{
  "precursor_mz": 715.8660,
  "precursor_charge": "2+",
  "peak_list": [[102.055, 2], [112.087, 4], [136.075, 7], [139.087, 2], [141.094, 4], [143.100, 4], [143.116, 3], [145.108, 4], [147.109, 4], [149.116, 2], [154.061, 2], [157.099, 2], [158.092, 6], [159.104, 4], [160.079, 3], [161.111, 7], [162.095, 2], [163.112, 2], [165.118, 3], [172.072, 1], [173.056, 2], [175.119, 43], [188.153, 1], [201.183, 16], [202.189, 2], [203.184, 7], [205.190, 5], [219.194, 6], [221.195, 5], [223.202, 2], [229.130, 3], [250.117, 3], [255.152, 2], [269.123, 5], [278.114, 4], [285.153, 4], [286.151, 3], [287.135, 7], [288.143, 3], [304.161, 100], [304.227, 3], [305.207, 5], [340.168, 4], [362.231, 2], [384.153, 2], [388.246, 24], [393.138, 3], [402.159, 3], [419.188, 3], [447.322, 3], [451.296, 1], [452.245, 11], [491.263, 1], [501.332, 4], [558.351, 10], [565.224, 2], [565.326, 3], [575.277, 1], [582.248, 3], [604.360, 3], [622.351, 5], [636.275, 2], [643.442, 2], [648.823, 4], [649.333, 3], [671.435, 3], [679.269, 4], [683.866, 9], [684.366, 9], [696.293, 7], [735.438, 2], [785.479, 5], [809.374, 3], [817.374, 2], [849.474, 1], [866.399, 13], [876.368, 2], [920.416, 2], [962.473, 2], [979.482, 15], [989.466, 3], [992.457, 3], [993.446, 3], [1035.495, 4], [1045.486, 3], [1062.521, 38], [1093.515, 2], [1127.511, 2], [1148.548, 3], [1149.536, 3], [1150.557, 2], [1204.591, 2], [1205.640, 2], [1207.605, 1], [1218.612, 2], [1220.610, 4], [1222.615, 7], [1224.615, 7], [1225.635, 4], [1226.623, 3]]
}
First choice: [iTRAQ8plex]-M[Oxidation]LGINYDER (prob. 99%)
Elemental formula: C54[13C]7H99N16[15N]O20S | Error: -0.3 ppm | Order not fixed by the main ion series: none
Labelled peaks:
immonium E 102.055
immonium R-NH3 112.087
immonium Y 136.075
y1-NH3 158.092
y1 175.119
int NY-CO 250.117
int NY 278.114
int GIN 285.153
y2-H2O 286.151
y2-NH3 287.135
y2 304.161
int NYD 393.138
y3-NH3 402.159
y3 419.188
b1 452.245
b2-CH4SO 501.332
b3-CH4SO 558.351
y4-NH3 565.224
b2 565.326
y4 582.248
b3 622.351
b4-CH4SO 671.435
y5-NH3 679.269
parent-CH4SO^2+ 683.866
parent-CH4SO^2+ M+1 684.366
y5 696.293
b4 735.438
b5-CH4SO 785.479
y6 809.374
b5 849.474
y7 866.399
y8 979.482

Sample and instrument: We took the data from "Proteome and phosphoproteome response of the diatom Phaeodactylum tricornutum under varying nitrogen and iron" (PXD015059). Organism: Phaeodactylum tricornutum. Conditions of this sample: material: cells. The proteins were cleaved with trypsin. Note that the instrument was LTQ Orbitrap Velos.